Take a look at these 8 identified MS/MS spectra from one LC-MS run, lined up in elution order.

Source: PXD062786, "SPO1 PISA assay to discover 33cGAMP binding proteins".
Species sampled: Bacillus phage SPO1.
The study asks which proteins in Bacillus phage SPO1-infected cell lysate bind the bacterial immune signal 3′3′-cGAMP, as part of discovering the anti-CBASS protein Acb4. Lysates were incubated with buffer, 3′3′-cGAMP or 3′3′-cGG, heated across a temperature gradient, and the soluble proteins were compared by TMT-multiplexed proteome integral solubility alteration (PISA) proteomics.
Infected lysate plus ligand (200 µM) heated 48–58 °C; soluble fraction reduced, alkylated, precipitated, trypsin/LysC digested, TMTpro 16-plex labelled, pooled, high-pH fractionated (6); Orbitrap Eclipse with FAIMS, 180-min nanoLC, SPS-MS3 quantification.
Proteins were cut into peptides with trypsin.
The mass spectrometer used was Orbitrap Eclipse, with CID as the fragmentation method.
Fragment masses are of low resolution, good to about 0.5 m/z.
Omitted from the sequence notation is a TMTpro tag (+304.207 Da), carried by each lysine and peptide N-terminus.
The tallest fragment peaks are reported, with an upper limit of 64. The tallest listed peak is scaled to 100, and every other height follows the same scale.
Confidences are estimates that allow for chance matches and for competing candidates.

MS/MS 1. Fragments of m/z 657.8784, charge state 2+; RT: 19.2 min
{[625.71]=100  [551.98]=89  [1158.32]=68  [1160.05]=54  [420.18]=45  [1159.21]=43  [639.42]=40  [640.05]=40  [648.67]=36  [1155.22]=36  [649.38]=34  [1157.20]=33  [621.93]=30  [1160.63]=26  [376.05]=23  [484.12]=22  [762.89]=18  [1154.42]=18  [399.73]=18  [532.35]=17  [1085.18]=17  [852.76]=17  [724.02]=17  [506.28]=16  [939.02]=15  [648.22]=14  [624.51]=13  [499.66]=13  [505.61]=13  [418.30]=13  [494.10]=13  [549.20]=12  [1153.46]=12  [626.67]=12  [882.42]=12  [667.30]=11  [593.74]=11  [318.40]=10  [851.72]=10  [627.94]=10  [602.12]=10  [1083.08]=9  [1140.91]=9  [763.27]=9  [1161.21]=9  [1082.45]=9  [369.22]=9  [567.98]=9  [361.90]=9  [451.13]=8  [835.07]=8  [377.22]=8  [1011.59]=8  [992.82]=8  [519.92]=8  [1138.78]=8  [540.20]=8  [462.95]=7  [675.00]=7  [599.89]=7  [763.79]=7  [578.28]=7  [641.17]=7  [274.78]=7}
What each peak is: y1 451.13 | y2 551.98 | y3 667.30 | y4 724.02 | y6 939.02 | b1 376.05 | b2 462.95 | b4 648.22 | b5 763.27 | y5-NH3 835.07 | p-H2O++ 648.67 | b1 M+1 377.22
Hits:
1. ASQGDTK: 98%
Mods: only the fixed ones

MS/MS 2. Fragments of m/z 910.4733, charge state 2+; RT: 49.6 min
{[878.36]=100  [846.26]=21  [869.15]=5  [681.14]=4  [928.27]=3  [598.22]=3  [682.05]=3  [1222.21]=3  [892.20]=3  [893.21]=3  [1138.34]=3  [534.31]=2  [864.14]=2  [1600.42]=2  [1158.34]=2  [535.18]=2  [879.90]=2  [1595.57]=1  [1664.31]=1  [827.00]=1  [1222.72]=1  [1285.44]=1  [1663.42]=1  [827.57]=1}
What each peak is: y2 598.22 | y5 928.27 | y7 1138.34 | b5 892.20 | b8 1222.21
Hits:
1. TEM(ox)PISQDM(ox)K: 90%
Mods: oxidation on M3 and oxidation on M9

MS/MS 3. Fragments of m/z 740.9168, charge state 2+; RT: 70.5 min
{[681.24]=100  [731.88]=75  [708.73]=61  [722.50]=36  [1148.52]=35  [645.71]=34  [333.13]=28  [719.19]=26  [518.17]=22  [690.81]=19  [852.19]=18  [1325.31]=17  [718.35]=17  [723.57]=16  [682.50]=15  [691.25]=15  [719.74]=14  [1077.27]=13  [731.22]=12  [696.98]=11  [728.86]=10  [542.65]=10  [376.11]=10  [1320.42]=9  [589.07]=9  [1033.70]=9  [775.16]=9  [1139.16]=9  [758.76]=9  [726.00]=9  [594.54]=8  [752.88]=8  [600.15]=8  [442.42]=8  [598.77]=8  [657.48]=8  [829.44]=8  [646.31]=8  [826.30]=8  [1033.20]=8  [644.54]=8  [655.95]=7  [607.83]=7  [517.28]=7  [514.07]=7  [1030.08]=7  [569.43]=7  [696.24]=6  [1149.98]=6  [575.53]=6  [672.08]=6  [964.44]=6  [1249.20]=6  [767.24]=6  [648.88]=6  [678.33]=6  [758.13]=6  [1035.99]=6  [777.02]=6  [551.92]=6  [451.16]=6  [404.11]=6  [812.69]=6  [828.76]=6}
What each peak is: y3 333.13 | y10 964.44 | y11 1077.27 | b1 404.11 | b2 517.28 | b5 718.35 | b8 1033.70 | b9 1148.52 | a1 376.11 | p-H2O++ 731.88
Hits:
1. VIGSGTTLDSAR: 90%
Mods: only the fixed ones

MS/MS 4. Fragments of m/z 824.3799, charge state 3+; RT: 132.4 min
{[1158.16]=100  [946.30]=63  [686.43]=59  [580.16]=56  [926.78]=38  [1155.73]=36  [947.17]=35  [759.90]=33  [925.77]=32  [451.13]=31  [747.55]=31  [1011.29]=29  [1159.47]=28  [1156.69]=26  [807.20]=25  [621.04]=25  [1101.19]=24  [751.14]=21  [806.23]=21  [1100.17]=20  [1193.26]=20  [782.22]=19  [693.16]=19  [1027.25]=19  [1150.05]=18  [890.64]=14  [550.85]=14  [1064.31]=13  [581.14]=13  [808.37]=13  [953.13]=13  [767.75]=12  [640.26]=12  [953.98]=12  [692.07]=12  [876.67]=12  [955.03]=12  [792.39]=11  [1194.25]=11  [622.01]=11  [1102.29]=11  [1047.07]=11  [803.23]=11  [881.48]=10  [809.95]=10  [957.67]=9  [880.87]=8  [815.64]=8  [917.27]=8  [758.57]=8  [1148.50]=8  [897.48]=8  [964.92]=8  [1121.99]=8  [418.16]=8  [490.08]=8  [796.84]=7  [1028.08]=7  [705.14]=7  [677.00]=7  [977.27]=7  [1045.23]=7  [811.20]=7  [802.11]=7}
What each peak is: y5 621.04 | y6 692.07 | y7 806.23 | y18++ 1027.25 | b4 751.14 | b11++ 759.90 | b14++ 925.77 | y12++ or b10++ 686.43 | y8 or y17++ 953.13 | y9 or b7 1100.17 | y5 M+1 622.01
Hits:
1. NM(ox)GQFSDDGVFFNAPYGER: 90%
Mods: oxidation on M2
Source protein: Deoxyuridylate hydroxymethyltransferase (P31654)

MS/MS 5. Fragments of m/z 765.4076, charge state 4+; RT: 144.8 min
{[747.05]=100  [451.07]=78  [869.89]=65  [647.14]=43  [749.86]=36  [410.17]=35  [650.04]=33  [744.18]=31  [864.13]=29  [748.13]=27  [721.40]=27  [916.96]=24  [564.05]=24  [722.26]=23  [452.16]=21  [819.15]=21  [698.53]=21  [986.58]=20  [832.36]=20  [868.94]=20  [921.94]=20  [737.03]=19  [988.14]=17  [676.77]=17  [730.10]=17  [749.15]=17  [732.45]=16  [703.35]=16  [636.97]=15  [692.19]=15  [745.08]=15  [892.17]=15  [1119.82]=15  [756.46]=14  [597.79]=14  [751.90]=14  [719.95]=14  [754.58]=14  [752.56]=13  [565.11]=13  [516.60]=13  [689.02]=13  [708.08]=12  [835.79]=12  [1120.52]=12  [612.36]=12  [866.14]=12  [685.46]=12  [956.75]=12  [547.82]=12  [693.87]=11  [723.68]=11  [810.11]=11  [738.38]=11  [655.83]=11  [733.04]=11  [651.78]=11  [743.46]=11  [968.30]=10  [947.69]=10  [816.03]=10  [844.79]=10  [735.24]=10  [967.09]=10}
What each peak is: y1 451.07 | y2 564.05 | b12++ 810.11 | b15++ 947.69 | y3-H2O 647.14 | b4-H2O 744.18 | y5++ or b5++ 410.17 | b5 or y5 819.15 | y18++ or b18++ 1120.52 | y1 M+1 452.16 | b4-H2O M+1 745.08
Hits:
1. EVQTGSVEENEISSTVM(ox)VPGTLK: 90%
Mods: oxidation on M17

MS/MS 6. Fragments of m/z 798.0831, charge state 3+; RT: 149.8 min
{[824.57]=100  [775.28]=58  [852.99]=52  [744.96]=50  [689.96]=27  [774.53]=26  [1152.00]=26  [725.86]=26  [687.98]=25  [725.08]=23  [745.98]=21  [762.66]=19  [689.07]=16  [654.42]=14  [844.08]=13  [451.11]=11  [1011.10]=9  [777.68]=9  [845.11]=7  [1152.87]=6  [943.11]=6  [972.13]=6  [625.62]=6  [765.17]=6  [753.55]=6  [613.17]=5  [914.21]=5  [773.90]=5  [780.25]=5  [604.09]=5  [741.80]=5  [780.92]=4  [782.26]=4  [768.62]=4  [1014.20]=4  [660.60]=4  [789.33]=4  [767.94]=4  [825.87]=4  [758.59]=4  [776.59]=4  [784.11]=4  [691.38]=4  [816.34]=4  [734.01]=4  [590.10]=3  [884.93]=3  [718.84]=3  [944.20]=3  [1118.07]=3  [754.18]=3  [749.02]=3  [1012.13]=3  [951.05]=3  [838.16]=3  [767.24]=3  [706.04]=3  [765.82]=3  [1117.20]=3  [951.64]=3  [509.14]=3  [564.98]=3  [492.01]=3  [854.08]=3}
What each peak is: y6 687.98 | y7 744.96 | y8 844.08 | y9 943.11 | y10 1014.20 | b11++ 654.42 | b13++ 725.08 | b14++ 774.53 | b15++ 824.57 | b16++ 852.99 | b4 or b12++ 689.96 | y7 M+1 745.98 | y8 M+1 845.11 | y9 M+1 944.20
Hits:
1. NTAVLFGDGAGAAVVGPVSDDR: 90%
Mods: only the fixed ones

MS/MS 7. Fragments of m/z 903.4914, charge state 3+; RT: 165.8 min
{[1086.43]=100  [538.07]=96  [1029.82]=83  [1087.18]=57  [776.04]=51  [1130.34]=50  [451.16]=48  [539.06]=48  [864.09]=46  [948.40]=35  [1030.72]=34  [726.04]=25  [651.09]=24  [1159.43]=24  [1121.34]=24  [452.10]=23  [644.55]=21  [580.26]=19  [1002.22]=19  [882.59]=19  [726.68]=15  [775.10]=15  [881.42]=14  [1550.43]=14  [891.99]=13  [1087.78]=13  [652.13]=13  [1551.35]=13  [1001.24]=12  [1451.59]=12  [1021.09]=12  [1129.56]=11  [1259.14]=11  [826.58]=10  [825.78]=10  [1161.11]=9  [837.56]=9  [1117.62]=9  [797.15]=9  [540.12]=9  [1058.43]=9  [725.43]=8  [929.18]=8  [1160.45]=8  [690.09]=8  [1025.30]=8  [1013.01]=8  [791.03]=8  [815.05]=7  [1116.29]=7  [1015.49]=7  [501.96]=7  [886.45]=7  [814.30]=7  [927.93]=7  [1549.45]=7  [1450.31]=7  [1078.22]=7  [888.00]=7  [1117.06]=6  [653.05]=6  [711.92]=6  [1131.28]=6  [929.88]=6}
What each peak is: y1 451.16 | y2 538.07 | y3 651.09 | y4 814.30 | y5 929.18 | y6 1058.43 | y7 1159.43 | y7++ 580.26 | b7 1001.24 | b8 1116.29 | b10++ 644.55 | b11++ 726.04 | b12 1549.45 | b13++ 825.78 | b15++ 948.40 | b16++ 1029.82 | b17++ 1086.43 | b18++ 1129.56 | b14-H2O++ 881.42 | b5 or b12++ 775.10 | y11++ or y4-NH3 797.15 | y3 M+1 652.13 | y7 M+1 1160.45
Hits:
1. LAGQTLIDNGYVTEDYISK: 99%
Mods: only the fixed ones

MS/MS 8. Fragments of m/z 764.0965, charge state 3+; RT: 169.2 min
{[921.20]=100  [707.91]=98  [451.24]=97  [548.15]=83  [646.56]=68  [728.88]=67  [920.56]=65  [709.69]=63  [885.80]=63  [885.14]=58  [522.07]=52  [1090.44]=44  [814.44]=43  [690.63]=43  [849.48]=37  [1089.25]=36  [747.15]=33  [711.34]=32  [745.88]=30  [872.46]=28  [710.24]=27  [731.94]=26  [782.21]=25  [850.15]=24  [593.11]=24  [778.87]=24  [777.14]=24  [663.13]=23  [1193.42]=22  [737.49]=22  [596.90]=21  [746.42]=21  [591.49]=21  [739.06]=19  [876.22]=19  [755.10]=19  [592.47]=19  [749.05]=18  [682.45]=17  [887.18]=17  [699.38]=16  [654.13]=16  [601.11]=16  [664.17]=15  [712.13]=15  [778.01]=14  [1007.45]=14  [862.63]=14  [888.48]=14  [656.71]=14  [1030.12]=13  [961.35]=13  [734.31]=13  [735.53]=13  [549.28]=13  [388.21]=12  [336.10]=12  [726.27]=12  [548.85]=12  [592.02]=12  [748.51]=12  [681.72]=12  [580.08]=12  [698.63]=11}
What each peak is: y1 451.24 | y2 548.15 | y3 663.13 | y4 777.14 | y5 876.22 | y8++ 601.11 | b7 1089.25 | b10++ 707.91 | b12++ 814.44 | b14++ 920.56 | y4 M+1 778.01
Hits:
1. LNELLSDPEVVNDPK: 99%
Mods: only the fixed ones